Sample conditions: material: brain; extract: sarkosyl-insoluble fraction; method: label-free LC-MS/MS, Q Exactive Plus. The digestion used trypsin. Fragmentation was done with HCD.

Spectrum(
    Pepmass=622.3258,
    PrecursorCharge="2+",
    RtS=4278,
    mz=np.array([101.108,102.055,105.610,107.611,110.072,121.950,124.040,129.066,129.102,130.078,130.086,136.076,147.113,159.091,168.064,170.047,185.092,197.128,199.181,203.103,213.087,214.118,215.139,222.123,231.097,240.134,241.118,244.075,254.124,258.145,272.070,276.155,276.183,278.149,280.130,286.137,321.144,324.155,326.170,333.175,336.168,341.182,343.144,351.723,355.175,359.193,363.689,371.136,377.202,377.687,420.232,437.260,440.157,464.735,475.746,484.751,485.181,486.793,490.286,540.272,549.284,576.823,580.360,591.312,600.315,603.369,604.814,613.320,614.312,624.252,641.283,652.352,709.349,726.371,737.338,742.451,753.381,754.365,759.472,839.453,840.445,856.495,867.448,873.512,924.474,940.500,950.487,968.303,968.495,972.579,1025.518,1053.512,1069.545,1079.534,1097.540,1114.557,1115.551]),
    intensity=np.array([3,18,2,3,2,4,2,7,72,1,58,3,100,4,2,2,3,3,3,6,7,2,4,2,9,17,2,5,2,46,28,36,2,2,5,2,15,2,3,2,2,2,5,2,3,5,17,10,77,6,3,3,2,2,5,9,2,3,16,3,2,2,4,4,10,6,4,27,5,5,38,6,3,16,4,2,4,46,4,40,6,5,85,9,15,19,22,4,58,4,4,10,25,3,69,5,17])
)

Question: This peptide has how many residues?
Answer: The peptide has 10 residues.

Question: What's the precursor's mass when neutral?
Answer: Result 1242.637 Da; calc: (m/z − 1.00728) × 2.

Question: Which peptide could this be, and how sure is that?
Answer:
  [-17.0265]-QC[+57.0215]VNRIITEK (99%)

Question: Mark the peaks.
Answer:
- imm. K, 101.108
- imm. E, 102.055
- y1-H2O, 129.102
- y1-NH3, 130.086
- y1, 147.113
- int. IT-H2O, 197.128
- int. TE-CO, 203.103
- int. TE-H2O, 213.087
- int. VN, 214.118
- int. IT, 215.139
- int. TE, 231.097
- a2, 244.075
- y2-H2O, 258.145
- b2, 272.070
- y2, 276.155
- b5(2+), 321.144
- a3, 343.144
- y3-H2O, 359.193
- b3, 371.136
- y3, 377.202
- b6(2+), 377.687
- y7(2+), 437.260
- b8-H2O(2+), 475.746
- b8(2+), 484.751
- b4, 485.181
- y8(2+), 486.793
- y4, 490.286
- b9-H2O(2+), 540.272
- y5, 603.369
- precursor-H2O(2+), 613.320
- b5-NH3, 624.252
- b5, 641.283
- a6, 726.371
- b6-NH3, 737.338
- y6-NH3, 742.451
- b6, 754.365
- y6, 759.472
- a7, 839.453
- y7-NH3, 856.495
- b7, 867.448
- y7, 873.512
- a8, 940.500
- b8-H2O, 950.487
- b8, 968.495
- y8, 972.579
- a9, 1069.545
- b9-H2O, 1079.534
- b9, 1097.540

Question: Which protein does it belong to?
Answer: Succinyl-CoA:3-ketoacid coenzyme A transferase 1, mitochondrial (OXCT1, P55809), residues 464 to 473.

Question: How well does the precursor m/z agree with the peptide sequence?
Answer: The theoretical m/z is 622.3268, which gives an error of -1.6 ppm.